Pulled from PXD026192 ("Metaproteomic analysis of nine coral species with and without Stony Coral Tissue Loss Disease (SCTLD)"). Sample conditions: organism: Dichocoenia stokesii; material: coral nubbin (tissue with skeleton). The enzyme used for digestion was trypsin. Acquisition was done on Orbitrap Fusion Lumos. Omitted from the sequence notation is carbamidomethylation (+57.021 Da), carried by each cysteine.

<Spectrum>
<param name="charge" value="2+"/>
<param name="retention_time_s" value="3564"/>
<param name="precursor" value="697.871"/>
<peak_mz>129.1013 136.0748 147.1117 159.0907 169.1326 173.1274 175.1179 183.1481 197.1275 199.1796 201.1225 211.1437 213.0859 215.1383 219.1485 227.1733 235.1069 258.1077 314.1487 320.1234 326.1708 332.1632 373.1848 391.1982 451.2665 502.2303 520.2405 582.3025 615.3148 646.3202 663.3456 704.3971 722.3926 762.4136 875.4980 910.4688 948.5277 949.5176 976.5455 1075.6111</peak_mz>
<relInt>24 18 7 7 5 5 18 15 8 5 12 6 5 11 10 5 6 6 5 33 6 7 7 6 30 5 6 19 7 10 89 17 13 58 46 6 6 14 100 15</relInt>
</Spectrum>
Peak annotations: Y immonium = 136.0748, int(VP-CO) = 169.1326, int(VT-CO) = 173.1274, y1 = 175.1179, int(VP) = 197.1275, int(VT) = 201.1225, int(PD) = 213.0859, int(TL) = 215.1383, b3 = 320.1234, int(PDL) = 326.1708, y3 = 451.2665, b5-H2O = 502.2303, b5 = 520.2405, b6-H2O = 615.3148, y5-NH3 = 646.3202, y5 = 663.3456, y6 = 762.4136, y7 = 875.4980, y8 = 976.5455, y9 = 1075.6111
Candidate: GN[Deamidated]FVTLVPDLYR
Confidence: 98%
PTMs: deamidation on N2
Formula: C65H99N15O19
Calculated monoisotopic mass: 1393.7242 Da
Precursor neutral mass: 1393.727 Da
Residues the ladder does not order: G1-F3, P8-D9, L10-Y11